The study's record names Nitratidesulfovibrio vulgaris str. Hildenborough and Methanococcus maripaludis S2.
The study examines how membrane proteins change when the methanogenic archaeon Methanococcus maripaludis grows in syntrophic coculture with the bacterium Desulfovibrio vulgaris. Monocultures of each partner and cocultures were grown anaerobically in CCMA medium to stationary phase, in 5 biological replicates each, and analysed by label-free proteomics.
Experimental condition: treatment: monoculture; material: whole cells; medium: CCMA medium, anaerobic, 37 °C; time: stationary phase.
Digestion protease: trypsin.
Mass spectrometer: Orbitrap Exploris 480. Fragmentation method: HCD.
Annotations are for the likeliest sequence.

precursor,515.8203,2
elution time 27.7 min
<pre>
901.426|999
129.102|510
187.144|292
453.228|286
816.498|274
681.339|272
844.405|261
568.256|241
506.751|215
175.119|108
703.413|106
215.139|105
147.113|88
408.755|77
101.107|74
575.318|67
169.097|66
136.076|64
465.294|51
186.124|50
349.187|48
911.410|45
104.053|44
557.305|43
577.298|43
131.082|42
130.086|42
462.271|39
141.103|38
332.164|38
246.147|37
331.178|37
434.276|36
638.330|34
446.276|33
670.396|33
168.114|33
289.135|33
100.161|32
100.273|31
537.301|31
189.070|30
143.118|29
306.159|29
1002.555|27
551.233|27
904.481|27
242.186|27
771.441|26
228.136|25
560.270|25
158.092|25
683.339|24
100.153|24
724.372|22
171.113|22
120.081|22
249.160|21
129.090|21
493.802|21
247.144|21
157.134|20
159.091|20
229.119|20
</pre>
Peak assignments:
  147.113 y1 +K
  446.276 y3 +WL
  575.318 y4 +E
  703.413 y5 +K
  816.498 y6 +L
  408.755 y6(2+)
  465.294 y7(2+) +L
  215.139 b2 +TL
  771.441 b6
  129.102 y1-H2O
  130.086 y1-NH3
  242.186 y2-H2O
  557.305 y4-H2O
  187.144 a2
  101.107 imm. K
  159.091 imm. W
Shortlist: {"TLLKEWLK": 0.99}
Cleavages seen: 7 of 7
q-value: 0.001
Protein match: Phosphoesterase (MMP0393, Q6M078)
Protein positions: 65-72
Neutral mass: 1029.626 Da
Order not fixed by the main ion series: none